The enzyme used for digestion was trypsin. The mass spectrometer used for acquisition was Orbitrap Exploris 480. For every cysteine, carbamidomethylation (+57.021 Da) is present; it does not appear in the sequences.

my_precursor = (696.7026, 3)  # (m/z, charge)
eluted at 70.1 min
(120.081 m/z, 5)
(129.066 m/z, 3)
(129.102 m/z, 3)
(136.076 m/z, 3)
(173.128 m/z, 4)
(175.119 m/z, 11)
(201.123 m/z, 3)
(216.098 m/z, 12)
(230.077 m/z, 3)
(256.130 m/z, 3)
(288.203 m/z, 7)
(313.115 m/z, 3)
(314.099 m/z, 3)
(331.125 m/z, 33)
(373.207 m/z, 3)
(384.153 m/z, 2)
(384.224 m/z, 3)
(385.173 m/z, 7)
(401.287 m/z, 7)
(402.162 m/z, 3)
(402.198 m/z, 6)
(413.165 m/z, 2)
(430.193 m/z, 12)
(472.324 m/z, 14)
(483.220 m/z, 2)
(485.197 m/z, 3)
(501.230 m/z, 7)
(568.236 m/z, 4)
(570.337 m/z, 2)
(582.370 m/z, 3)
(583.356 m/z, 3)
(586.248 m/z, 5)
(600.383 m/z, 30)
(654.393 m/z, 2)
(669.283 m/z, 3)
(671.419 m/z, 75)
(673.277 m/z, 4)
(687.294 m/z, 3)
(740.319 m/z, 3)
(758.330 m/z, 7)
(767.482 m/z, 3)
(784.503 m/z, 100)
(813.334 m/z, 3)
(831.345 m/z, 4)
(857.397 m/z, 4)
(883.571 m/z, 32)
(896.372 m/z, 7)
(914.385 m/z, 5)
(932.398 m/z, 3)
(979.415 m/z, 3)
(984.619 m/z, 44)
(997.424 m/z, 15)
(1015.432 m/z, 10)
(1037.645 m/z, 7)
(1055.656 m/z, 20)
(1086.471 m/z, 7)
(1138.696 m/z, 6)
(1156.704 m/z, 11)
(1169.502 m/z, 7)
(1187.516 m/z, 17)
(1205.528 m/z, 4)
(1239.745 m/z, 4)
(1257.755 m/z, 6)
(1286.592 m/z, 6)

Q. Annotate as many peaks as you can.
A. 175.119 is y1, 288.203 is y2, 401.287 is y3, 472.324 is y4, 600.383 is y5, 671.419 is y6, 784.503 is y7, 883.571 is y8, 984.619 is y9, 1055.656 is y10, 1156.704 is y11, 1257.755 is y12, 216.098 is b2, 331.125 is b3, 430.193 is b4, 501.230 is b5, 673.277 is b7, 831.345 is b9, 932.398 is b10, 1205.528 is b13, 583.356 is y5-NH3, 654.393 is y6-NH3, 767.482 is y7-NH3, 1037.645 is y10-H2O, 1138.696 is y11-H2O, 570.337 is y11-NH3 2+, 1239.745 is y12-H2O, 313.115 is b3-H2O, 314.099 is b3-NH3, 413.165 is b4-NH3, 483.220 is b5-H2O, 813.334 is b9-H2O, 914.385 is b10-H2O, 1015.432 is b11-H2O, 1086.471 is b12-H2O, 1187.516 is b13-H2O, 1286.592 is b14-H2O, 402.198 is a4, 129.066 is internal AG, 173.128 is internal TV-CO, 201.123 is internal TV, 230.077 is internal ND, 373.207 is internal TATV, 384.224 is internal LAQA

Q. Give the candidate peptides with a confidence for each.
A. TNDVAGDGTTTATVLAQAIIR, probability 0.99

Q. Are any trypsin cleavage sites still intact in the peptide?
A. There are none.

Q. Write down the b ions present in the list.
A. b2, b3, b4, b5, b7, b9, b10 and b13.

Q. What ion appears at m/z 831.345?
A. The ion observed at m/z 831.345 is b9. It represents the first 9 residues (TNDVAGDGT), charge 1+.